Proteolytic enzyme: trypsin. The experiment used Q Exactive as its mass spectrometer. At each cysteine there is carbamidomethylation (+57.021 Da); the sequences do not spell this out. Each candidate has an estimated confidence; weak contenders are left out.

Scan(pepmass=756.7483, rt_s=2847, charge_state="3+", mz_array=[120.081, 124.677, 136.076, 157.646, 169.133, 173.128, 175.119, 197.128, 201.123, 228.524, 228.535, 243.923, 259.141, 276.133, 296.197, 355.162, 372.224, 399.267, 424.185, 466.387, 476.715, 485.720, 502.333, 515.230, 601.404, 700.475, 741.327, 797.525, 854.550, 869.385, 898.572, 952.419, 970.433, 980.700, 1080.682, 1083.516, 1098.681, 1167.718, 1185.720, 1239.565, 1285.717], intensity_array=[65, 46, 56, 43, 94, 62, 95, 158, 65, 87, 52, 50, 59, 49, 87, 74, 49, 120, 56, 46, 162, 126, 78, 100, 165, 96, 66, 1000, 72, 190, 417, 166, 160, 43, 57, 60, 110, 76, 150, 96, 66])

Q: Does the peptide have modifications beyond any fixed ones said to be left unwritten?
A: No reportable modification.

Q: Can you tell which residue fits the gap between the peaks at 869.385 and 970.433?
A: The match is threonine (T): gap 101.048, residue mass 101.048.

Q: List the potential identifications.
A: IPSGCPEQTLSSLTPVVILTR (0.98)

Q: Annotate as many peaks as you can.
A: {"169.133": "int. PV-CO", "173.128": "int. LS-CO", "175.119": "y1", "197.128": "int. PV", "201.123": "int. LS", "259.141": "y2-NH3", "296.197": "int. PVV", "355.162": "int. PEQ", "372.224": "y3-NH3", "399.267": "y7^2", "502.333": "y4", "515.230": "b5", "601.404": "y5", "700.475": "y6", "741.327": "b7", "797.525": "y7", "869.385": "b8", "898.572": "y8", "952.419": "b9-H2O", "970.433": "b9", "1080.682": "y10-H2O", "1083.516": "b10", "1098.681": "y10", "1167.718": "y11-H2O", "1185.720": "y11", "1239.565": "b12-H2O"}

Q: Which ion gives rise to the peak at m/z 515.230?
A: Ion: b5. m/z: 515.230. Corresponds to the first 5 residues (IPSGC), charge 1+.

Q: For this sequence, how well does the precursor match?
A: m/z (calc) = 756.7471; error = +1.6 ppm.

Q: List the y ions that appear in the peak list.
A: y1, y4, y5, y6, y7, y8, y10 and y11.

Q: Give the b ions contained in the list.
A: b5, b7, b8, b9 and b10.